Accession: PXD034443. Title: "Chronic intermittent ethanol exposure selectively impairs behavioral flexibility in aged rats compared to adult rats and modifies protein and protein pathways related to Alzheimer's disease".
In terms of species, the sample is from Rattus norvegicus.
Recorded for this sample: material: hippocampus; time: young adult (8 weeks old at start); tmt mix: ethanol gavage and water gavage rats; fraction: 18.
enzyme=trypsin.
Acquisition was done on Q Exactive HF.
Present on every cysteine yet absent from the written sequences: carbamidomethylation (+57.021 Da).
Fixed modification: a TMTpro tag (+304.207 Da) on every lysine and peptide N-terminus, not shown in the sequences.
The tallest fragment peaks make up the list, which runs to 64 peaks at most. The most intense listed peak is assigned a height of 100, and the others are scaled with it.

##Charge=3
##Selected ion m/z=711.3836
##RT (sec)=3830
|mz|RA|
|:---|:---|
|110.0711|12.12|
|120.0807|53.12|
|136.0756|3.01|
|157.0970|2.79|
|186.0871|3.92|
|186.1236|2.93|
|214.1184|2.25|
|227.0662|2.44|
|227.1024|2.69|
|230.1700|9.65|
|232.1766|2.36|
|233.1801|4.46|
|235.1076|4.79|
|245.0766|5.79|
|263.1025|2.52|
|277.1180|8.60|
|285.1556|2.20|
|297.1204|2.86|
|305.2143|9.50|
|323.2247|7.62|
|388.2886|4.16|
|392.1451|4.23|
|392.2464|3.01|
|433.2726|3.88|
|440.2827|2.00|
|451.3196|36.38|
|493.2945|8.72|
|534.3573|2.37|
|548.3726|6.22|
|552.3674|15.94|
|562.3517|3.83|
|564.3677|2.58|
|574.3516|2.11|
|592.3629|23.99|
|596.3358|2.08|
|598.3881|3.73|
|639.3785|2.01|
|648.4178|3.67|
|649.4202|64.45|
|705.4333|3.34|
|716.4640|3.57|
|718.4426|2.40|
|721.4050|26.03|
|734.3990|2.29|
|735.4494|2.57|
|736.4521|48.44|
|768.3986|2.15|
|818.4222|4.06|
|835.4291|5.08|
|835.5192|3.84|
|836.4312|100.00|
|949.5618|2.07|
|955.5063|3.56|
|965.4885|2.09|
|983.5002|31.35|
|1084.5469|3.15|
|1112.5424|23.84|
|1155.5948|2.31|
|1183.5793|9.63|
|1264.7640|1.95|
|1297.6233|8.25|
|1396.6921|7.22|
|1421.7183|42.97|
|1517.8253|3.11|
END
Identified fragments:
120.08,immonium F
186.09,int AN
186.12,int NV-28
214.12,int NV
227.07,int ED-18
235.11,int DF-28
245.08,int ED
263.10,int DF
277.12,int FE
285.16,int ANV
305.21,whole tag
392.15,int EDF
392.25,b1
451.32,y1
493.29,b2
534.36,y2-18
552.37,y2
564.37,a3
574.35,b3-18
592.36,b3
649.42,y3
718.44,y4-18
721.41,b4
736.45,y4
818.42,b5-18
835.52,y5
836.43,b5
949.56,y6
955.51,a6
965.49,b6-18
983.50,b6
1084.55,a7
1112.54,b7
1183.58,b8
1297.62,b9
1396.69,b10
Sequences that fit:
- STVEDFEANVSPTK (almost certain, 99%)
Error: -0.2 ppm
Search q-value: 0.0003
Precursor neutral mass: 2131.129 Da
Residues whose order the peaks leave open: none